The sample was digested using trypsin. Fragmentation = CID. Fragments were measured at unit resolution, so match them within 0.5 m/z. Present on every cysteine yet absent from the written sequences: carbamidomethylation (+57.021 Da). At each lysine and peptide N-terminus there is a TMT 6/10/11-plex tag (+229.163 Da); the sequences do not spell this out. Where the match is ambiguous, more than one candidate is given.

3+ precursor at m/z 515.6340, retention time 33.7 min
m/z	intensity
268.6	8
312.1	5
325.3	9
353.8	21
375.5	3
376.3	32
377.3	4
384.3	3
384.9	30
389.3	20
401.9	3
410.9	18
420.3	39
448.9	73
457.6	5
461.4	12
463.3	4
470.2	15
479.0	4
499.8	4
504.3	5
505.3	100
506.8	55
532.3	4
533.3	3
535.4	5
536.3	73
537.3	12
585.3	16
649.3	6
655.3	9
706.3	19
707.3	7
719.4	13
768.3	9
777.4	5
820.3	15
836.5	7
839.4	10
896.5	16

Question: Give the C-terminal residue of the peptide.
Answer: Residue: lysine (K).

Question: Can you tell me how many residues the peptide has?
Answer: 11 residues in total.

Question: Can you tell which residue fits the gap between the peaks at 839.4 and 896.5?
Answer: gap=57.1; residue=glycine (G); residue mass=57.0

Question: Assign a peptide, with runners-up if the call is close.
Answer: GAPEAIAGLCK
Estimated probability: 0.99

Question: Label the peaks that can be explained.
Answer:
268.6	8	y_2++
312.1	5	?
325.3	9	y_3++
353.8	21	y_4++
375.5	3	?
376.3	32	y_1
377.3	4	y_1 isotope
384.3	3	?
384.9	30	b_6++
389.3	20	y_5++
401.9	3	?
410.9	18	?
420.3	39	b_7++
448.9	73	b_8++
457.6	5	?
461.4	12	?
463.3	4	?
470.2	15	?
479.0	4	?
499.8	4	?
504.3	5	?
505.3	100	b_9++
506.8	55	?
532.3	4	?
533.3	3	?
535.4	5	?
536.3	73	y_2
537.3	12	y_2 isotope
585.3	16	b_10++ or y_9-H2O++
649.3	6	y_3
655.3	9	b_5
706.3	19	y_4
707.3	7	y_4 isotope
719.4	13	?
768.3	9	b_6
777.4	5	y_5
820.3	15	?
836.5	7	?
839.4	10	b_7
896.5	16	b_8